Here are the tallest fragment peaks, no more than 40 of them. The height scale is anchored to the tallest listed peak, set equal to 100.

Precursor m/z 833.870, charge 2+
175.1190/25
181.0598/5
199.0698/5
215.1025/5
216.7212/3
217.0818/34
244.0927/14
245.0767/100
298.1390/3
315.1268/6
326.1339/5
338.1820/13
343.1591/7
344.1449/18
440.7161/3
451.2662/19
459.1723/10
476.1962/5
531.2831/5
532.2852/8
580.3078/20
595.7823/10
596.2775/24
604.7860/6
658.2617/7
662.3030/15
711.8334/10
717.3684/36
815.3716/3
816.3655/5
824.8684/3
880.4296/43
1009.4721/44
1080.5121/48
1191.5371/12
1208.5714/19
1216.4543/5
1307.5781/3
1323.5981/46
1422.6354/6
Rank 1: DEVDQAEYHELYR, 99%
PTMs: none; Chemical formula: C72H103N19O27; Matched intensity: 91%; Bond coverage: 11 of 12; Precursor neutral mass: 1665.725 Da
What each peak is:
m/z 175.12: y1
m/z 215.10: internal-VD
m/z 217.08: a2
m/z 244.09: internal-DQ
m/z 245.08: b2
m/z 315.13: internal-DQA
m/z 326.13: b3-H2O
m/z 338.18: y2
m/z 343.16: internal-VDQ
m/z 344.14: b3
m/z 440.72: y6 2+
m/z 451.27: y3
m/z 459.17: b4
m/z 580.31: y4
m/z 595.78: y9-H2O 2+
m/z 596.28: y9-NH3 2+
m/z 604.79: y9 2+
m/z 658.26: b6
m/z 662.30: y10 2+
m/z 711.83: y11 2+
m/z 717.37: y5
m/z 824.87: precursor-H2O 2+
m/z 880.43: y6
m/z 1009.47: y7
m/z 1080.51: y8
m/z 1191.54: y9-NH3
m/z 1208.57: y9
m/z 1323.60: y10

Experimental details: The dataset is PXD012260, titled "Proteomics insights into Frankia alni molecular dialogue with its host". Derived from Frankia alni ACN14a. Experimental condition: strain: ACN14a. The protein sample was treated with trypsin for digestion. The experiment used Q Exactive as its mass spectrometer.